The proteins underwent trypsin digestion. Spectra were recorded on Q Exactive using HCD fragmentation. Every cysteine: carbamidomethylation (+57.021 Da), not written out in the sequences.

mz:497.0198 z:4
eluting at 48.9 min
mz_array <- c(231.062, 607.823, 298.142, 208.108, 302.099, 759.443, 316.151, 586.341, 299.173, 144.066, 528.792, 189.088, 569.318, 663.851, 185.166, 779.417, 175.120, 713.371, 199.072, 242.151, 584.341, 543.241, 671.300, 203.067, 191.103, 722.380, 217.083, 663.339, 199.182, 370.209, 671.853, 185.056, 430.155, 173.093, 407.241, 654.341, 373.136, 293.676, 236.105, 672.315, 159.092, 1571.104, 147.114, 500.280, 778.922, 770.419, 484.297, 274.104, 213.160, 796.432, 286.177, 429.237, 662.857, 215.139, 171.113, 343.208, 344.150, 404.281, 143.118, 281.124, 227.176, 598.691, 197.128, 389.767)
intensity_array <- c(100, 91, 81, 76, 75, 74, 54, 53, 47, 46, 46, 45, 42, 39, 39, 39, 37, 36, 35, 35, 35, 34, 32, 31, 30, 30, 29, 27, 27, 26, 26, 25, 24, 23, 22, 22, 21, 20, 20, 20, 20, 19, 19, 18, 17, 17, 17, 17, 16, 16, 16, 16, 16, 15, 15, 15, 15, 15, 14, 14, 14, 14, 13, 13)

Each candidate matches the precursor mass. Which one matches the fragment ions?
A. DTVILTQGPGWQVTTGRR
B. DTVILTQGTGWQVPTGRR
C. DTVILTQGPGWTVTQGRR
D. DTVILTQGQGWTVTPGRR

Choice B, DTVILTQGTGWQVPTGRR. Ion matches (b and y): 8 for A, 14 for B, 8 for C and 11 for D.

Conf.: secure
Ion assignments: immonium W 159.09, y1+ 175.12, internal-VI-CO 185.17, a2+ 189.09, internal-VP 197.13, b2-H2O+ 199.07, internal-IL-CO 199.18, internal-VI 213.16, internal-LT 215.14, b2+ 217.08, internal-IL 227.18, y5++ 293.68, b3-H2O+ 298.14, b3+ 316.15, y6++ 343.21, y7++ 407.24, b4+ 429.24, y8++ 500.28, y9++ 528.79, y5-NH3+ 569.32, y5+ 586.34, y11++ 607.82, y12-H2O++ 662.86, y12-NH3++ 663.34, y12++ 671.85, y13-H2O++ 713.37, y13++ 722.38, y14++ 778.92